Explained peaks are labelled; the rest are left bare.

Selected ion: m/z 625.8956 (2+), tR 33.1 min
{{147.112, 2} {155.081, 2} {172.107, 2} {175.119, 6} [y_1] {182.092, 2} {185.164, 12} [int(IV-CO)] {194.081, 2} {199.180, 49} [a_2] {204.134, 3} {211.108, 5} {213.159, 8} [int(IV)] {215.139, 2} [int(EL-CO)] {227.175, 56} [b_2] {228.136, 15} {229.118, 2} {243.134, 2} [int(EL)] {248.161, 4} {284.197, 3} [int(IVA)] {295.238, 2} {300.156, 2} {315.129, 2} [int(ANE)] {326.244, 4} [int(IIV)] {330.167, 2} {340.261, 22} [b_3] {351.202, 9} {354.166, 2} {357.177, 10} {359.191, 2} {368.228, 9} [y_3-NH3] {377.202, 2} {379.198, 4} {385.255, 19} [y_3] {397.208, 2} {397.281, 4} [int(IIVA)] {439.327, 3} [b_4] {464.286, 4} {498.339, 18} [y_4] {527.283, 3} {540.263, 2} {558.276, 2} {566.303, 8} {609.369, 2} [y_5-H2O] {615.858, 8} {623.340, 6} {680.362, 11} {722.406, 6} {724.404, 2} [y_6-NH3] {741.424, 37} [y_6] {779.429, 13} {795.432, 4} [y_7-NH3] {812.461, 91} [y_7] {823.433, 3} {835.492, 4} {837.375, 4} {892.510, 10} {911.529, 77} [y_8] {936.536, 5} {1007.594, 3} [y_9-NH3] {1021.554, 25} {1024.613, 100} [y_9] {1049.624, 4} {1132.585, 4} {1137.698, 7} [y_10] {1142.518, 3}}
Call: IIIVANELPIR
Confidence in the match: near certain, 99%
PTMs: none; Monoisotopic mass: 1249.7758 Da; Error: +0.7 ppm; Neutral mass: 1249.777 Da; Order taken from the database: N6-E7, P9-I10
Probable second peptide in the scan: VQEIVSEIFGK [z=2] - y_1 147.112, y_2 204.134, b_2 228.136, y_3 351.202, b_3 357.177, y_4 464.286, y_6 680.362, y_7 779.429, y_8 892.510, y_9 1021.554

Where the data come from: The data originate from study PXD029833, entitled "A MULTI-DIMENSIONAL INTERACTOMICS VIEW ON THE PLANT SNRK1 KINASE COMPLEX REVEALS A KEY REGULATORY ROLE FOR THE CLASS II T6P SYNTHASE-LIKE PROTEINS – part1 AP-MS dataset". The sample was sourced from Arabidopsis thaliana. The peptides come from proteins digested with trypsin.